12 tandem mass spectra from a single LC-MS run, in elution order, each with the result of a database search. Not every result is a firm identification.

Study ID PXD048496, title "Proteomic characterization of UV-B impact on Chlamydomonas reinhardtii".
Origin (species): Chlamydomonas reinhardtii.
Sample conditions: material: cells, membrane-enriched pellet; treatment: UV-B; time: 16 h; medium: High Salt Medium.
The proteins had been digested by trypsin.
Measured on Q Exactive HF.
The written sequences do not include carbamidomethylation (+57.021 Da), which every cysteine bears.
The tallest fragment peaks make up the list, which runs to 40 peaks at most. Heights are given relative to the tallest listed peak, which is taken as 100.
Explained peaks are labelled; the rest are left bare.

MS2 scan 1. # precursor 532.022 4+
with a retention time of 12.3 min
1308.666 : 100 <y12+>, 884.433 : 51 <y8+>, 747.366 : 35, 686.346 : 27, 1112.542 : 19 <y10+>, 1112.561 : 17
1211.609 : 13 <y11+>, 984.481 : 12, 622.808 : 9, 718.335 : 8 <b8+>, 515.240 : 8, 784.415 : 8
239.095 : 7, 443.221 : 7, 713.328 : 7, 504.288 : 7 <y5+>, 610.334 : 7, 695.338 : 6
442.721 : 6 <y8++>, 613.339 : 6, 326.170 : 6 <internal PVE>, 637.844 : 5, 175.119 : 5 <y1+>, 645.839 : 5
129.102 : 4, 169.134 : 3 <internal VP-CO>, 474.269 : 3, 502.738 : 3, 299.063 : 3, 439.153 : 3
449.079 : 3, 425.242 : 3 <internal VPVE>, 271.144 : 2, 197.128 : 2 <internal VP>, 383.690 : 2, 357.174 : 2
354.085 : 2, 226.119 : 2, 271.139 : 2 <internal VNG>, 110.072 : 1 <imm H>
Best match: ASSTTVNGVPVEVHNEGGSKR
Confidence: very likely
Monoisotopic mass: 2124.0560 Da
Explained intensity: 54%
Order taken from the database: A1-G8, E12-V13, H14-E16, G17-K20

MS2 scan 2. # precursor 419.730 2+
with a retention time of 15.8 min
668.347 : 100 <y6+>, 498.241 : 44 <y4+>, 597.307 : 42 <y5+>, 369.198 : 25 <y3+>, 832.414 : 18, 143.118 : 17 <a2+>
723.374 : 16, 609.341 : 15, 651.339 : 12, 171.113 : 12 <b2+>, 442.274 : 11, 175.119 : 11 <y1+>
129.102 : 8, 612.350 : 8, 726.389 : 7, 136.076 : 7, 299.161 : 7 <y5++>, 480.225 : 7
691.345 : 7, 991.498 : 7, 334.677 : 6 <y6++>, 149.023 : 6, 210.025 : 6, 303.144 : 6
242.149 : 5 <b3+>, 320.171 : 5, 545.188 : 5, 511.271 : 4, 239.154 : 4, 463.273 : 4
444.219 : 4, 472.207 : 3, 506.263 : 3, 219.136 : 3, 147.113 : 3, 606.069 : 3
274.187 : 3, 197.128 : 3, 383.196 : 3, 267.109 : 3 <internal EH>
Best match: GLAVEHGR
Confidence: near certain
Monoisotopic mass: 837.4457 Da
Explained intensity: 59%
Order taken from the database: G1-L2, H6-G7

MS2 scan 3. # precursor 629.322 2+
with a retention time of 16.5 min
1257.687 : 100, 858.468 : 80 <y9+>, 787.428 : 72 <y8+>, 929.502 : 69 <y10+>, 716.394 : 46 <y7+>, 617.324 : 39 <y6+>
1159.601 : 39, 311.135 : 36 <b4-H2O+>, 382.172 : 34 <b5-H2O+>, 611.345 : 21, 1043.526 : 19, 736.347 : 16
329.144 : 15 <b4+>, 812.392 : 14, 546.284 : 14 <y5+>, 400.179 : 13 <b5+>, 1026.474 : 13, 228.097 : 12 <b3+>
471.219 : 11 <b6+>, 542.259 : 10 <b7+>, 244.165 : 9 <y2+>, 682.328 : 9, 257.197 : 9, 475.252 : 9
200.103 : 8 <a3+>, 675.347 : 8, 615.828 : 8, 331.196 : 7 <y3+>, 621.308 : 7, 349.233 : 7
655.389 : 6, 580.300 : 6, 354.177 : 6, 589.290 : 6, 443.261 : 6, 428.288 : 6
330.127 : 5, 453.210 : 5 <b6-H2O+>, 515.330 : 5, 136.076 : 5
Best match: (+27.99)-GAATAAAVANTSPK
Confidence: likely
Next best: GAAT(+27.99)AAAVANTSPK [long shot]
The peaks do not settle the modification site.

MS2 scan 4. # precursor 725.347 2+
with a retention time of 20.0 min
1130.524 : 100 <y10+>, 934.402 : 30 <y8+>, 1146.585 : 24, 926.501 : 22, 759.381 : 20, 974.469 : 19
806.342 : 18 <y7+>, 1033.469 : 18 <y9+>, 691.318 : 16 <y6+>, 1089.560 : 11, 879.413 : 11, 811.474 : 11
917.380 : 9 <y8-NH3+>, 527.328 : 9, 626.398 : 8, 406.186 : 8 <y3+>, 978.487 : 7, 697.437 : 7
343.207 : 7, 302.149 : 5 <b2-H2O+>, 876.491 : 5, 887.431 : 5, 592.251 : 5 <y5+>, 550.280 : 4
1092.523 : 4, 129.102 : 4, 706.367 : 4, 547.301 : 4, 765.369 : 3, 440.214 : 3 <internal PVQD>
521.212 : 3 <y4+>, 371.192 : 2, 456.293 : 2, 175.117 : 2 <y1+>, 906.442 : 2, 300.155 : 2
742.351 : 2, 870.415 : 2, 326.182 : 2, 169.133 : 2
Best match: (+27.99)-YKPVQDVADACR
Confidence: very likely
Next best: YK(+27.99)PVQDVADACR [long shot]
The peaks do not settle the modification site.
Monoisotopic mass: 1448.6718 Da
Explained intensity: 52%
Order taken from the database: Y1-K2, A10-C11

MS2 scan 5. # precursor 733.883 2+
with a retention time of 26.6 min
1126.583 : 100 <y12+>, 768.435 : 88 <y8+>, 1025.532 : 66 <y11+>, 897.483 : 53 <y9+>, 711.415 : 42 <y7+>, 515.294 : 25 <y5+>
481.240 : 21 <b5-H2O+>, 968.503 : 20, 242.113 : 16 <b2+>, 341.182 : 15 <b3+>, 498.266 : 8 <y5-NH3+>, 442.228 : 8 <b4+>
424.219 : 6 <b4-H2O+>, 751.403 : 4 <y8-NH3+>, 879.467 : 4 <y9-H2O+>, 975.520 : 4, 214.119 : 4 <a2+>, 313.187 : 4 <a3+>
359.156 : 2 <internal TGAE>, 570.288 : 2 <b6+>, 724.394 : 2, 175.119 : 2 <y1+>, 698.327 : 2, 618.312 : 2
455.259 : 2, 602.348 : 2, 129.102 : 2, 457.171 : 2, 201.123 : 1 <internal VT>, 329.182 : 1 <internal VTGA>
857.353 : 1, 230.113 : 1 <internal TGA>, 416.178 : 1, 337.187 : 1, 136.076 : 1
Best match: (+27.99)-NVVTGAEGPVPATAR
Confidence: very likely
Monoisotopic mass: 1465.7525 Da
Explained intensity: 92%
Order taken from the database: N1-V2, G5-A6, P9-V10, P11-A14

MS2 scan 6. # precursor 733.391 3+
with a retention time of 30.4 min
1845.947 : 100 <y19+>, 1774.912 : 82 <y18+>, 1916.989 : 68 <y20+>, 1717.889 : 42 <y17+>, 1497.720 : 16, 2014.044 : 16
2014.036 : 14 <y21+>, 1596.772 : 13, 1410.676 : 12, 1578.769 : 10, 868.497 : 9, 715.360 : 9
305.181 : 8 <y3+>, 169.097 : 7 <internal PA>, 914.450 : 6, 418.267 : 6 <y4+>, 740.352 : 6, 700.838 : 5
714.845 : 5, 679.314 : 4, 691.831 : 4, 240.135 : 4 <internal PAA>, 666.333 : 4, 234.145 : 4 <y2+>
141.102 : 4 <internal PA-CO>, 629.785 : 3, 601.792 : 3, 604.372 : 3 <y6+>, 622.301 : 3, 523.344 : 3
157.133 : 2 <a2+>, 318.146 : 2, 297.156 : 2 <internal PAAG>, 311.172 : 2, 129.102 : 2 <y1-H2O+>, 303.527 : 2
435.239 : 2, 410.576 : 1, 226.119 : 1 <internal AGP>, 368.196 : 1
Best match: ALPAAGPD(-18.01)GVRPPSPNDSVIASK
Confidence: long shot
Next best: ALPAAGPDGVRPPSPND(-18.01)SVIASK [long shot]; ALPAAGPDGVRPPS(-18.01)PNDSVIASK [long shot]
The peaks do not settle the modification site.

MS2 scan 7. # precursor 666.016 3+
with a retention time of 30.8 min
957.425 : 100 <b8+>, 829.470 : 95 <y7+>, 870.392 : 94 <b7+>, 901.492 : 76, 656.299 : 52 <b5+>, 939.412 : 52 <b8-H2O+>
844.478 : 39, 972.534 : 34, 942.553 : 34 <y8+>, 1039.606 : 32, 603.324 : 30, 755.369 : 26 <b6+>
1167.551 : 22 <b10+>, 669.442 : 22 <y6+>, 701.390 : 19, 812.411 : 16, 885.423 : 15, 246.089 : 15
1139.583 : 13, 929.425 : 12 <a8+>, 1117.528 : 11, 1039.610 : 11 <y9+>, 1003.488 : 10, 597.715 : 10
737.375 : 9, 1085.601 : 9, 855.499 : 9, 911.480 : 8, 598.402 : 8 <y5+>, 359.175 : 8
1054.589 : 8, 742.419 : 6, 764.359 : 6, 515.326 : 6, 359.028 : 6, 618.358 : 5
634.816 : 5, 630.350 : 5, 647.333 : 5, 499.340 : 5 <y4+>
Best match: (+27.99)-VRQEDVDSPLCAVRPVK
Confidence: toss-up

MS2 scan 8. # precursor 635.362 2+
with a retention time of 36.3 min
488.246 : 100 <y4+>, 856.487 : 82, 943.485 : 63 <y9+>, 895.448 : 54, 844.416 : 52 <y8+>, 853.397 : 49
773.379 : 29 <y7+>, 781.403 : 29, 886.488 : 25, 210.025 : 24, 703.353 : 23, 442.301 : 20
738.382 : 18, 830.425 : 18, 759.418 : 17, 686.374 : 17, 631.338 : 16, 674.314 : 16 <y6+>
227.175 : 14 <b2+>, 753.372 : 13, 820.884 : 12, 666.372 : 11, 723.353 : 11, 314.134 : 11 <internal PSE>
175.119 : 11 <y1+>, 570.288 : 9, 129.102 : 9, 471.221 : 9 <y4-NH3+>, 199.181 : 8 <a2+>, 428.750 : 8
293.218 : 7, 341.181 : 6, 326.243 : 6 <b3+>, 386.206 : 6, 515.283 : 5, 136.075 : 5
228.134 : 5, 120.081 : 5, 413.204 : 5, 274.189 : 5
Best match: LLVVAVADPSER as its M+1 isotope
Confidence: very likely
Monoisotopic mass: 1267.7136 Da
Explained intensity: 38%
Order taken from the database: A7-D8, P9-E11

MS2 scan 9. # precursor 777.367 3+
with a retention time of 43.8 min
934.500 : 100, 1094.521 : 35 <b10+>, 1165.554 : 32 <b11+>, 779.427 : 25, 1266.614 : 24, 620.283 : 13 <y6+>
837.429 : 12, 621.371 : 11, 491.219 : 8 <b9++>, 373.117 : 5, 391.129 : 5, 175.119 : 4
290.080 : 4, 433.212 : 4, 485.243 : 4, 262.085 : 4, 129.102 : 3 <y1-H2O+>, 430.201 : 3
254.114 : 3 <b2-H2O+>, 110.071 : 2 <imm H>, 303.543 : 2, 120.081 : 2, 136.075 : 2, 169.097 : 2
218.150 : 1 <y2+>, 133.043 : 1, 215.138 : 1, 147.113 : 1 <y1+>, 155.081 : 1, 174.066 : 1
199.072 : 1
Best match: (+27.99)-DKGGLSEEHLAAMTEITGDEAK
Confidence: long shot

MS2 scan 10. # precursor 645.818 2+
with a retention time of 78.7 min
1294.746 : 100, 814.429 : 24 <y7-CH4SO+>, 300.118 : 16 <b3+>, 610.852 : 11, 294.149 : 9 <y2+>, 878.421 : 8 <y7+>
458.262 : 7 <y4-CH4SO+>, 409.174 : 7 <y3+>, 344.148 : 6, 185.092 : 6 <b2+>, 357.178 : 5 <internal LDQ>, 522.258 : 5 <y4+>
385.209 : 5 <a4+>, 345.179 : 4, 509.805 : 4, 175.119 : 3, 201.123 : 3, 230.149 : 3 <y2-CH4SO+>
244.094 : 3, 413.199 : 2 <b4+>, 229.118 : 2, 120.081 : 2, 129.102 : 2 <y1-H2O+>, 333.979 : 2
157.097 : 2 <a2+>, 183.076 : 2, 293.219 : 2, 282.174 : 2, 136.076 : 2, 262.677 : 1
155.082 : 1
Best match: (+27.99)-GVDLDQLLDM(+15.99)K
Confidence: very likely
Monoisotopic mass: 1289.6173 Da
Explained intensity: 40%
Order taken from the database: G1-V2, D5-L7, M10-K11

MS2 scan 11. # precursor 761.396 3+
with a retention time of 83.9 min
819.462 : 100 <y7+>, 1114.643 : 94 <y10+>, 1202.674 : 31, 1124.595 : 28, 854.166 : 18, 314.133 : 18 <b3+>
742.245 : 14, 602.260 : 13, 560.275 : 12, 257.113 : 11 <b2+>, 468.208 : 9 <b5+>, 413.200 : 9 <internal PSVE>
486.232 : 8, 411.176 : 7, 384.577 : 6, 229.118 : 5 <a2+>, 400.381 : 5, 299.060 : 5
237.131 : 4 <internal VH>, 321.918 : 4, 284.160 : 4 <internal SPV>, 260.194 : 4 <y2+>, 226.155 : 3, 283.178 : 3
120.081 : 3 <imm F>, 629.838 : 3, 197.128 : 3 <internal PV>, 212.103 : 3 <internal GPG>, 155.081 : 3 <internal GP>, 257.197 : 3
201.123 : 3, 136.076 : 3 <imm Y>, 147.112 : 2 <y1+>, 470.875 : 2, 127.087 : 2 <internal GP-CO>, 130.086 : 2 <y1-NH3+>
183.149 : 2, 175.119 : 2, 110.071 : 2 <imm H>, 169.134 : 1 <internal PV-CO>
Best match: (+27.99)-DIGPGVYDVHSPVVPSVEFIK
Confidence: toss-up

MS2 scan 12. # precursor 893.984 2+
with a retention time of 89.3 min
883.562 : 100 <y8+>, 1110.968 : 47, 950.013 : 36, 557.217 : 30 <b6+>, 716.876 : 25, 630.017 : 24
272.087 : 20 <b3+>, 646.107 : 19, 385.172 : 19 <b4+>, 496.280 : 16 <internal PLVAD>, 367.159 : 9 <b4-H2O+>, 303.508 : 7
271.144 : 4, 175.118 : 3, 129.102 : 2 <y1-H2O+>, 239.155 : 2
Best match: (+27.99)-EGGLGDLAYPLVADLKK
Confidence: toss-up